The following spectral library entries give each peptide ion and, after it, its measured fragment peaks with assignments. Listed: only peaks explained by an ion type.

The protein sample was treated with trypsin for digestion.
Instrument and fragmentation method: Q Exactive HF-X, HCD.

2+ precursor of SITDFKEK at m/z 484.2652
{120.083, 7} <imm. F>
{129.104, 19} <y1-H2O>
{130.089, 4} <y1-NH3>
{147.115, 8} <y1>
{173.131, 100} <a2>
{189.091, 2} <int(TD-CO)>
{201.126, 16} <b2>
{217.085, 2} <int(TD)>
{258.148, 6} <y2-H2O>
{276.157, 7} <y2>
{384.205, 4} <y6++>
{404.258, 3} <y3>
{551.327, 8} <y4>
{666.357, 5} <y5>
{749.387, 2} <y6-H2O>
{767.404, 31} <y6>
Match probability: 99%

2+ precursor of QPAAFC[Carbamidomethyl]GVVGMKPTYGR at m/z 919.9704
{175.122, 4} <y1>
{208.111, 4} <b2-H2O>
{226.122, 2} <b2>
{232.144, 3} <y2>
{280.133, 3} <b3-NH3>
{297.159, 2} <b3>
{350.187, 3} <b4-H2O>
{351.171, 15} <b4-NH3>
{368.198, 2} <b4>
{395.209, 2} <y3>
{497.260, 2} <b5-H2O>
{498.241, 12} <b5-NH3>
{515.269, 3} <b5>
{582.822, 2} <y11++>
{593.312, 21} <y5>
{658.273, 3} <b6-NH3>
{662.837, 2} <y12++>
{715.297, 4} <b7-NH3>
{721.411, 6} <y6>
{736.374, 4} <y13++>
{771.894, 2} <y14++>
{807.411, 3} <y15++>
{814.368, 5} <b8-NH3>
{855.937, 4} <y16++>
{909.474, 15} <y8>
{910.964, 68} <prec-H2O++>
{911.460, 100} <prec-NH3++>
{913.432, 2} <b9-NH3>
{1008.544, 13} <y9>
{1107.608, 2} <y10>
{1164.635, 10} <y11>
{1324.668, 10} <y12>
{1471.746, 5} <y13>
{1542.777, 2} <y14>
{1613.811, 3} <y15>
Match probability: 99%

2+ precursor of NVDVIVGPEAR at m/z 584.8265
{102.057, 9} <imm. E>
{175.122, 18} <y1>
{185.168, 17} <int(VI-CO)>
{186.126, 100} <a2>
{187.111, 29} <int(VD-CO)>
{213.163, 8} <int(VI)>
{214.122, 58} <b2>
{215.104, 6} <int(VD)>
{246.159, 15} <y2>
{312.124, 7} <b3-NH3>
{328.191, 5} <int(DVI)>
{329.150, 59} <b3>
{400.223, 7} <a4>
{428.220, 30} <b4>
{472.259, 15} <y4>
{529.280, 64} <y5>
{541.305, 9} <b5>
{628.350, 70} <y6>
{741.436, 60} <y7>
{840.505, 27} <y8>
{955.534, 83} <y9>
Match probability: 99%